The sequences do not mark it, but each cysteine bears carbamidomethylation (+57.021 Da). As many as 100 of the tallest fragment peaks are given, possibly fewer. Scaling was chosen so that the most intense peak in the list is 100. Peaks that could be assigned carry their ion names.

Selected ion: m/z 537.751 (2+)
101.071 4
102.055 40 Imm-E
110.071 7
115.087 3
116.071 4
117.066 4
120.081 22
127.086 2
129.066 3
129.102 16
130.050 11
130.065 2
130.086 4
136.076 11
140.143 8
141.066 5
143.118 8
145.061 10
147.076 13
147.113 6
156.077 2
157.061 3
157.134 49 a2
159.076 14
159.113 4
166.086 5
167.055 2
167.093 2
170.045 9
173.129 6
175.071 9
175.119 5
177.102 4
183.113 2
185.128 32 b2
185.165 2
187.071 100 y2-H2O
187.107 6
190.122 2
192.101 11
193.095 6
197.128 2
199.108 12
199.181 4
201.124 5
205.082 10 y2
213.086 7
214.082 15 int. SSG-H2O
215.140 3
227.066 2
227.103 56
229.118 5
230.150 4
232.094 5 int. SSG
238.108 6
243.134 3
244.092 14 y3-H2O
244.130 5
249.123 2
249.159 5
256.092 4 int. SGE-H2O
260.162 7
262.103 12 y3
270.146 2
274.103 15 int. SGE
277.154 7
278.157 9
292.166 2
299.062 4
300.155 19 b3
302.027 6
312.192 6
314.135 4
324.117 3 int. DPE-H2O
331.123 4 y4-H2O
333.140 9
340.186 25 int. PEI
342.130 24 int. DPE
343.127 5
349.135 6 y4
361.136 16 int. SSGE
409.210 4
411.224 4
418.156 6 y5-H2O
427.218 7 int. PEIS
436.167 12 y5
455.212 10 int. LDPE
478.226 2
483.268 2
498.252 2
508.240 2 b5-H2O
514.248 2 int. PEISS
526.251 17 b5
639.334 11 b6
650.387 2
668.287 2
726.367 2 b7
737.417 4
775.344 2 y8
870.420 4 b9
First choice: ALDPEISSGEG
Posterior probability: 0.99
Theoretical neutral mass: 1073.4877 Da
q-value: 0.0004
From protein: Desmocollin-1 (DSC1, Q08554)
Protein's organism: Homo sapiens
Peptide ends: one end was not made by the enzyme
Stretches of unproven order: A1-L2, P4-E5, E10-G11

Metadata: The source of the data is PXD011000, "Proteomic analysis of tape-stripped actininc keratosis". Origin (species): Homo sapiens. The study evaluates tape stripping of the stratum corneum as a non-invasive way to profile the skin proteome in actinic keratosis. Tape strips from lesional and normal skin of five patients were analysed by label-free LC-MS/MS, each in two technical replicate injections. Experimental condition: material: skin stratum corneum (tape strip); clinical group: actinic keratosis lesion. Enzymatic digestion was performed using trypsin. Instrument used: Q Exactive. Fragmentation used: HCD.